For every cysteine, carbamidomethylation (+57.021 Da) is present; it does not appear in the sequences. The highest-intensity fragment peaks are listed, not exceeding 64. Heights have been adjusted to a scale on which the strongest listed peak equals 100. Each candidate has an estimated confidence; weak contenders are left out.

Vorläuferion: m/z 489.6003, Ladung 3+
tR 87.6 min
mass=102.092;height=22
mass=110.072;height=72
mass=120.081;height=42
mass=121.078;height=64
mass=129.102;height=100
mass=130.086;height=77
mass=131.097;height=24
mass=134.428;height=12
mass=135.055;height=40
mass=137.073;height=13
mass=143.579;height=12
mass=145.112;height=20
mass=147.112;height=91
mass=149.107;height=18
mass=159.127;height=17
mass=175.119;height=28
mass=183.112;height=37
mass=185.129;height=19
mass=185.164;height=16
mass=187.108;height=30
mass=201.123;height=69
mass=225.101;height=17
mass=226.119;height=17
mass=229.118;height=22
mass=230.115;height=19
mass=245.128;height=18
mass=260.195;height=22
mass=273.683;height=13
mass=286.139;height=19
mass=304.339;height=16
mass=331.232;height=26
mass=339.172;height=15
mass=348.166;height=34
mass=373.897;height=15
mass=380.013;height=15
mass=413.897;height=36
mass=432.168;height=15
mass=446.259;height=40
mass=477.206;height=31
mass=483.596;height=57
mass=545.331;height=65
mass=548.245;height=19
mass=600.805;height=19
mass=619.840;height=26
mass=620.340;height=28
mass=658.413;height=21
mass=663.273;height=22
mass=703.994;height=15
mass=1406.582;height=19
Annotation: 147.112 -> y1 +K, 260.195 -> y2 +I, 331.232 -> y3 +A, 446.259 -> y4 +D, 545.331 -> y5 +V, 658.413 -> y6 +L, 619.840 -> y11^2, 229.118 -> b2 +EV, 129.102 -> y1-H2O, 130.086 -> y1-NH3, 348.166 -> b3-H2O, 477.206 -> b4-H2O, 548.245 -> b5-H2O, 663.273 -> b6-H2O, 201.123 -> a2, 483.596 -> parent-H2O^3, 185.129 -> internal-AI, 286.139 -> internal-VDA, 110.072 -> H immonium, 620.340 -> y11^2 isotope
Putative IDs:
  EVHEADKLVDAIK | firm, 99%
Modifications: none
Elemental formula: C64H107N17O22
Mass error: +1.0 ppm
Matched intensity: 57%
Bonds covered: 7 of 12
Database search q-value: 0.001
Taxon: Physcomitrium patens
Measured neutral mass: 1465.779 Da
Order not fixed by the main ion series: E1-V2, H3-K7

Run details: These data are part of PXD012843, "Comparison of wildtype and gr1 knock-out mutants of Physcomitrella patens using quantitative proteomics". Sample source (organism): Physcomitrium patens. Sample details: material: protonema; treatment: low light; mixed genotypes: wild type background (plastid roGFP2 sensor line) and gr1 knockout. Digestion protease: trypsin. MS2 spectra: HCD, acquired on Q Exactive.